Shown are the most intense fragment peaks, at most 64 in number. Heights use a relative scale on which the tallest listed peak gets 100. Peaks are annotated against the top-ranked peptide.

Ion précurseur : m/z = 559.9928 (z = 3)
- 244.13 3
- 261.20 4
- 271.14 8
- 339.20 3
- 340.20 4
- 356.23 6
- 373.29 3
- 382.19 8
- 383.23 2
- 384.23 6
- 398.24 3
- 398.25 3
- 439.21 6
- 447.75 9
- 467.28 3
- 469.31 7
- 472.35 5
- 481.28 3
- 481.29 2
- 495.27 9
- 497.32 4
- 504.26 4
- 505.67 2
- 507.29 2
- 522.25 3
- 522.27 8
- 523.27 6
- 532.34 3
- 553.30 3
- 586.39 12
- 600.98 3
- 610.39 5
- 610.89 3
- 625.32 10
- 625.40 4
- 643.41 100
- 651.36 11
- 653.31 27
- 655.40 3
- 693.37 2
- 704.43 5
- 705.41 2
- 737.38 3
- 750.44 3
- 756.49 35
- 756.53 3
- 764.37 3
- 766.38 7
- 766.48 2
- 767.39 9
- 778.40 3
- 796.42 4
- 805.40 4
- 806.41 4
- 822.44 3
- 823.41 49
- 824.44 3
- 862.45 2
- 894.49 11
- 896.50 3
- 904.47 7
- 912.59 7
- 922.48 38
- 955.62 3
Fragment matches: 373.29 y3 +LIK, 472.35 y4 +V, 586.39 y5 +N, 643.41 y6 +G, 756.49 y7 +I, 912.59 y9 +GV, 522.27 b5, 653.31 b6 +M, 766.38 b7 +L, 823.41 b8 +G, 922.48 b9 +V, 504.26 b5-H2O, 805.40 b8-H2O, 904.47 b9-H2O, 244.13 a3, 625.32 a6, 894.49 a9, 271.14 GNV internal, 382.19 LHM internal, 384.23 VIGN internal, 439.21 HMLG internal, 495.27 LHML internal
What it could be:
1. DGVLHMLGVIGNVLIK | very high
Formula: C76H132N20O20S
Calculated mass: 1676.9647 Da
Share of listed intensity explained: 70%
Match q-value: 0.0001
Stretches of unproven order: D1-H5, L14-K16

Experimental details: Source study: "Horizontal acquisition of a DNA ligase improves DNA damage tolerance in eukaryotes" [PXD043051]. The sample was taken from Adineta vaga. The protein sample was treated with trypsin for digestion. The mass spectrometer used for acquisition was timsTOF Pro.